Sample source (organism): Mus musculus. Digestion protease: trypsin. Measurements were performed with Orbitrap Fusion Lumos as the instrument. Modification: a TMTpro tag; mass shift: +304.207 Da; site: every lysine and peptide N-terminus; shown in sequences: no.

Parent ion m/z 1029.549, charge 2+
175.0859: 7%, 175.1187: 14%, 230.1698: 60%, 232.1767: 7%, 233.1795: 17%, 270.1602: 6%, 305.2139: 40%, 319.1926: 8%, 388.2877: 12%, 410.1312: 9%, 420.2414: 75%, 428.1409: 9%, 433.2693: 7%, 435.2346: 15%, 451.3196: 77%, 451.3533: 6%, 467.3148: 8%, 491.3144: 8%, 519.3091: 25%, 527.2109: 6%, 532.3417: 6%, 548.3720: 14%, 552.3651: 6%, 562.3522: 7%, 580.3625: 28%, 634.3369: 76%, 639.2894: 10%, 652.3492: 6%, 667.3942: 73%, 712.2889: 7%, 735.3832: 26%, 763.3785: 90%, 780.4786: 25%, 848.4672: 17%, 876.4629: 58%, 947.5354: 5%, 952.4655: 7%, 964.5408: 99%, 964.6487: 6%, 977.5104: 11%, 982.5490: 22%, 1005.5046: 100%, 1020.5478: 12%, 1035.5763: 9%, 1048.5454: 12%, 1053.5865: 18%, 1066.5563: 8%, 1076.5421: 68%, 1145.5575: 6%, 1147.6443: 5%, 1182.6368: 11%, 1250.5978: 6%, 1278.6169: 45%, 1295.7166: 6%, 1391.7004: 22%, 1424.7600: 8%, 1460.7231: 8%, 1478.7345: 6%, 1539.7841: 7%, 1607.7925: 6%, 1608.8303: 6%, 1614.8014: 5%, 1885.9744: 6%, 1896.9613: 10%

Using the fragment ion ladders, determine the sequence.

The 2+ precursor ion, m/z 1029.549, has neutral mass 2057.083 Da.

The y-ion series, read from the C-terminus, with a start of 19.018 (water plus a proton):
y1 451.3196: +432.3018 = K(+304.21)
y2 580.3625: +129.0429 = E
y3 667.3942: +87.0317 = S
y4 780.4786: +113.0844 = L/I
y? 982.5490: +202.0704 = a gap (could be A + M, or C + V, or D + S, in either order)
y? 1053.5865: +71.0375 = A
y? 1182.6368: +129.0503 = E
y? 1295.7166: +113.0798 = L/I
y? 1424.7600: +129.0434 = E
y? 1539.7841: +115.0241 = D
MH+ minus the last y ion: 518.31 = a gap (could be D + V, after taking off the terminal +304.21, in either order)

From the N-terminus, the b series, with one proton (1.007) as its origin:
b1 420.2414: +419.2341 = D with the terminal +304.21
b2 519.3091: +99.0677 = V
b3 634.3369: +115.0278 = D
b4 763.3785: +129.0416 = E
b5 876.4629: +113.0844 = L/I
b6 1005.5046: +129.0417 = E
b7 1076.5421: +71.0375 = A
b? 1278.6169: +202.0748 = a gap (could be A + M, or C + V, or D + S, in either order)
b? 1391.7004: +113.0835 = L/I
b? 1478.7345: +87.0341 = S
Subtracting water and the last b ion from MH+: 561.35 = a gap (could be E + K(+304.21), in either order)

From these steps alone: DVDELEA(202.0748 Da)LSEK. L stands for leucine or isoleucine, which have the same mass.

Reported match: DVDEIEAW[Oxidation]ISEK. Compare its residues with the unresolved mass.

202.0748 Da is W[Oxidation], whose residues add up to 202.074.
Total: 2057.081 Da calculated, 2057.083 Da from the precursor.

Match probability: 0.90
Fragment assignments:
y1+	451.3196
y2+	580.3625
y3+	667.3942
y4+	780.4786
y5+	982.5490
y6+	1053.5865
y7+	1182.6368
y8+	1295.7166
y9+	1424.7600
y10+	1539.7841
b1+	420.2414
b2+	519.3091
b3+	634.3369
b4+	763.3785
b5+	876.4629
b6+	1005.5046
b7+	1076.5421
b8+	1278.6169
b9+	1391.7004
b10+	1478.7345
y2-H2O+	562.3522
y5-H2O+	964.5408
y6-H2O+	1035.5763
b10-H2O+	1460.7231
a2+	491.3144
a4+	735.3832
a5+	848.4672
a6+	977.5104
a7+	1048.5454
prec-H2O++	1020.5478
intact tag	305.2139